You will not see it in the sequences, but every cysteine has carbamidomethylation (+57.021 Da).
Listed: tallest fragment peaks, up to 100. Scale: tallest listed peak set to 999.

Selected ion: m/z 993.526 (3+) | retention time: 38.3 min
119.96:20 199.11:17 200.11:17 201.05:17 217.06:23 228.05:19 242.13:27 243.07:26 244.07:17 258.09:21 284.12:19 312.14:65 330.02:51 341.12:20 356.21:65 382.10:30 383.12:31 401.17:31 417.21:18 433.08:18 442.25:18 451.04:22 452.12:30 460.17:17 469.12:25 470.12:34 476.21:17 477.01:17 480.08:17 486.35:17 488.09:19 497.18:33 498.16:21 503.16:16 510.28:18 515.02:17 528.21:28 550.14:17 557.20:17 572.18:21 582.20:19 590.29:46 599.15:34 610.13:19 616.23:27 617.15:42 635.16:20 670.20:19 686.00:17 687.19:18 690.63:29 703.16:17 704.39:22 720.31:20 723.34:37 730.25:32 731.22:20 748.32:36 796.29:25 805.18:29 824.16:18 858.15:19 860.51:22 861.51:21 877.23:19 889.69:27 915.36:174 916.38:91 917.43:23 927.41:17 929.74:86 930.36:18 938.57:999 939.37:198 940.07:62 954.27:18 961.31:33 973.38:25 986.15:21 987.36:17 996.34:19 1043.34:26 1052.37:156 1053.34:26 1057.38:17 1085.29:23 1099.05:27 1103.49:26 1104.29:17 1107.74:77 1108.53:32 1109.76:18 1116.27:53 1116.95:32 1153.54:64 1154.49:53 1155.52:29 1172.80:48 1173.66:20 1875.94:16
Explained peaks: 590.29 y5, 915.36 y8 +PVE, 1052.37 y9 +H, 1153.54 y10 +T, 805.18 y14++, 1875.94 y17 +PGI, 938.57 y17++, 1116.27 y20++ +QNI, 1172.80 y21++ +L, 217.06 b2 +ES, 330.02 b3 +L, 401.17 b4 +A, 748.32 b7 +SFL, 1103.49 b10 +QNI, 572.18 y5-H2O, 312.14 b3-H2O, 383.12 b4-H2O, 470.12 b5-H2O, 617.15 b6-H2O, 730.25 b7-H2O, 973.38 b9-NH3, 720.31 a7, 929.74 y17-H2O++ or y17-NH3++, 916.38 y8 isotope, 1053.34 y9 isotope, 1104.29 b10 isotope, 1154.49 y10 isotope
Matches:
#1 ESLASFLQNIPGINDLITHPVENSTLR: very high, 99%
Modified residues: none | Chemical formula: C131H212N36O43 | Calculated mass: 2977.5509 Da | Matched intensity: 55% | Bonds covered: 11 of 26 | Protein match: Mediator of RNA polymerase II transcription subunit 19 (MED19, Q9VVL6) | Taxon: Drosophila melanogaster | Neutral mass: 2977.556 Da | Stretches of unproven order: E1-S2, S5-F6, Q8-I10, P11-I13, N14-I17, P20-E22, N23-R27

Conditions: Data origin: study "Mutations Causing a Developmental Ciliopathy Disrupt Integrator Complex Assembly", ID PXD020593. Species listed for the study: Drosophila melanogaster and Homo sapiens. The sample: strain: S2. Proteolysis was carried out with trypsin. MS/MS acquired on Orbitrap Fusion. Fragment masses are of low resolution, good to about 0.5 m/z.